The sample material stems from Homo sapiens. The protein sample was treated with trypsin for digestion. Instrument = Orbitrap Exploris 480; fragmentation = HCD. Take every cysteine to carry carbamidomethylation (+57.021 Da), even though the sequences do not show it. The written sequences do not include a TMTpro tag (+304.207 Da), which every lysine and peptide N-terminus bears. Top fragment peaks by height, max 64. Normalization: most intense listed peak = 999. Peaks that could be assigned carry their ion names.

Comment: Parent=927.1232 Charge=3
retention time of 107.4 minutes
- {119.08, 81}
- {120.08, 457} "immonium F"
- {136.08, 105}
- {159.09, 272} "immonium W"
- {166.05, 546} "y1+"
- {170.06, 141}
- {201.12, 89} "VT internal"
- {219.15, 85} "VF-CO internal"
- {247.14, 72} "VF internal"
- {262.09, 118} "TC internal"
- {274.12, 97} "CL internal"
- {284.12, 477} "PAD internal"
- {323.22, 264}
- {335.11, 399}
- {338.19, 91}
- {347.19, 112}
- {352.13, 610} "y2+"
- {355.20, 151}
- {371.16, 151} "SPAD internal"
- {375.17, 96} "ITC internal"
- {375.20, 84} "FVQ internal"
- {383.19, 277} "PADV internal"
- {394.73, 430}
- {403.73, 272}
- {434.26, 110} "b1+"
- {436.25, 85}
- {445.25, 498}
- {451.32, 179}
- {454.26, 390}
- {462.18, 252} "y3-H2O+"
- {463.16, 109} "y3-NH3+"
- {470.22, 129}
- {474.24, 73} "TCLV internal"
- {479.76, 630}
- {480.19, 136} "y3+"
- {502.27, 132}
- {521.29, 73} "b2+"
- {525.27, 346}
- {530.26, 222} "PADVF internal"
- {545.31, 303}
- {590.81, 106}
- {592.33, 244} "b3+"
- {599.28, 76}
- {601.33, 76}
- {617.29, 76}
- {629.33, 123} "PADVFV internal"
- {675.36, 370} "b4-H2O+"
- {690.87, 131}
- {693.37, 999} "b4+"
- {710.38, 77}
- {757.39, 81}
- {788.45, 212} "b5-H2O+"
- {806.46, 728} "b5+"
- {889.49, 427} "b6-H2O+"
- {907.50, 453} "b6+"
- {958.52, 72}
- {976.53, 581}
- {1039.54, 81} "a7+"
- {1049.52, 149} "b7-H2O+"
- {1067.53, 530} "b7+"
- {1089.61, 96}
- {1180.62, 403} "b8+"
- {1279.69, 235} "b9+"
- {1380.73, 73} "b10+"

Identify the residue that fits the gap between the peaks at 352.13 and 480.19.
The spacing of 128.06 matches glutamine (Q), whose residue mass is 128.06.

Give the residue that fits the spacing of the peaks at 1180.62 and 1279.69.
Difference 99.07, in line with valine (V) (residue mass 99.07).

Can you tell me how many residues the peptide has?
22 residues long.

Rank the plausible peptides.
ESATITCLVTGFSPADVFVQWM[+15.9949]
Match confidence: 95%

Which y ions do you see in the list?
y1, y2 and y3.